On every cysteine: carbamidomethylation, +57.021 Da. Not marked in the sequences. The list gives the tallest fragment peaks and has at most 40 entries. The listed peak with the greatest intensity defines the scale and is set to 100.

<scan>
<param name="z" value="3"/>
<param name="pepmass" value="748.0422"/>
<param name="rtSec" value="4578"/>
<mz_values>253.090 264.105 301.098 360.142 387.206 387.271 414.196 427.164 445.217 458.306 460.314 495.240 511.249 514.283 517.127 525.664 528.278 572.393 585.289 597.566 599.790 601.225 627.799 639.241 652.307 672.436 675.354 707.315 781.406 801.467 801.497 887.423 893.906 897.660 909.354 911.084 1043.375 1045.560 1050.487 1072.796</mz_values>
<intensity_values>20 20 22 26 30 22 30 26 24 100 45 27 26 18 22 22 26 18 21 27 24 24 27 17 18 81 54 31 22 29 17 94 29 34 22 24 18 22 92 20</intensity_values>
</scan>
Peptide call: IREEFPDYFDEETLALVR, very high, 99%
Formula: C102H152N24O33; Error: +4.2 ppm; Explained intensity: 45%; Bonds covered: 9 of 17; Protein match: ribonucleoside-diphosphate reductase (Fjoh_4066, A5FCJ5); Position in protein: 209-226; Taxon: Flavobacterium johnsoniae; Neutral mass: 2241.105 Da
Peak annotations:
387.271  y3+
458.306  y4+
672.436  y6+
801.497  y7+
1045.560  y9+
528.278  b4+
675.354  b5+
887.423  b7+
1050.487  b8+
514.283  y9-H2O++
511.249  b4-NH3+
360.142  int EET

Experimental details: The material is from Flavobacterium johnsoniae. Digestion was done with trypsin. Data acquired on timsTOF Pro.